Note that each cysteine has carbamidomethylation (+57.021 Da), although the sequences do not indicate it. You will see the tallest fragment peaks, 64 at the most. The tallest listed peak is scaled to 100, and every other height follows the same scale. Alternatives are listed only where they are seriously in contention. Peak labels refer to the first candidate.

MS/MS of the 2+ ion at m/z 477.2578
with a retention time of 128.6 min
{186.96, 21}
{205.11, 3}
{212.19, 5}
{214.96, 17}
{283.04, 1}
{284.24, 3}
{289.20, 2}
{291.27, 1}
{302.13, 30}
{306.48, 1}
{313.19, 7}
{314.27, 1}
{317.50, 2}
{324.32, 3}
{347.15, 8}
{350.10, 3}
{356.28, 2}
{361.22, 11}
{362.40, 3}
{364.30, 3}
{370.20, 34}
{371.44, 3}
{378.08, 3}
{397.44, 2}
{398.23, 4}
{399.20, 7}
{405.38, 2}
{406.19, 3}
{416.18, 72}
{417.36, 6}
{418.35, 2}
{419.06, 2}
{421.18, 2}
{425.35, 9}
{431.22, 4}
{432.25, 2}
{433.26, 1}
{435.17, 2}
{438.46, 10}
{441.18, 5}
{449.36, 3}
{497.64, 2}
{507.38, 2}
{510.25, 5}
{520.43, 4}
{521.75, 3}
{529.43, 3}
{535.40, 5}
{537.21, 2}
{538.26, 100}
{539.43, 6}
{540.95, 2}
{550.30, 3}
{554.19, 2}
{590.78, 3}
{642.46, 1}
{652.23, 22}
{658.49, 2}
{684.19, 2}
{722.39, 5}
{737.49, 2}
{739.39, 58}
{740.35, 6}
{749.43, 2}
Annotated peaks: [(205.11, "y1"), (302.13, "y2"), (416.18, "y3"), (739.39, "y6"), (214.96, "b2"), (425.35, "b4"), (538.26, "b5"), (652.23, "b6"), (749.43, "b7"), (398.23, "y3-H2O"), (399.20, "y3-NH3"), (722.39, "y6-NH3"), (186.96, "a2 or y1-H2O"), (417.36, "y3 isotope"), (539.43, "b5 isotope"), (740.35, "y6 isotope")]
Match: DVPLINPW
ID confidence: 0.99
Other contenders: -
Monoisotopic mass: 952.5018 Da | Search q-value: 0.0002 | Protein match: Trehalose-phosphatase (tpp1, P78875) | Protein positions: 480-487 | Protein's organism: Schizosaccharomyces pombe | Observed mass: 952.501 Da

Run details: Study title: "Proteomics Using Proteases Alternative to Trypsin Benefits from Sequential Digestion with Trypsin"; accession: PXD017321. Organism(s): Schizosaccharomyces pombe OY26. Conditions of this sample: strain: oy26; material: whole cell lysate; extract: in-gel digest with AspN. enzyme=Asp-N. MS/MS on LTQ Orbitrap Elite, fragmentation by CID. Expect fragment mass errors of up to 0.5 m/z.